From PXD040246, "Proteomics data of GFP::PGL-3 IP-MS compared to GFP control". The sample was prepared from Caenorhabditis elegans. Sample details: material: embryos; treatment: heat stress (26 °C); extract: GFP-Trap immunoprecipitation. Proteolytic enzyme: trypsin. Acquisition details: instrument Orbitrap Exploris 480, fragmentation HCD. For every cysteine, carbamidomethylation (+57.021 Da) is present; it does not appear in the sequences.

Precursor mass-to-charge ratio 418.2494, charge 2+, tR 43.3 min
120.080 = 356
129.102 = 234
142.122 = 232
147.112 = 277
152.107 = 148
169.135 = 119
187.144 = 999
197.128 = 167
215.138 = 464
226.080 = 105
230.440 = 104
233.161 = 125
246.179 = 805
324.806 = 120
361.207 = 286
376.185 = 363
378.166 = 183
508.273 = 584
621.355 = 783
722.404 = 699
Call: LTIFDVK - 99%
Calculated mass: 834.4851 Da
Error: -1.0 ppm
Matched intensity: 84%
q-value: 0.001
Protein's organism: Caenorhabditis elegans
Peaks accounted for: 187.144 -> a2; 246.179 -> y2; 621.355 -> y5; 722.404 -> y6; 508.273 -> y4; 215.138 -> b2; 376.185 -> int(IFD); 120.080 -> immonium F; 361.207 -> y3; 147.112 -> y1; 129.102 -> y1-H2O; 197.128 -> b2-H2O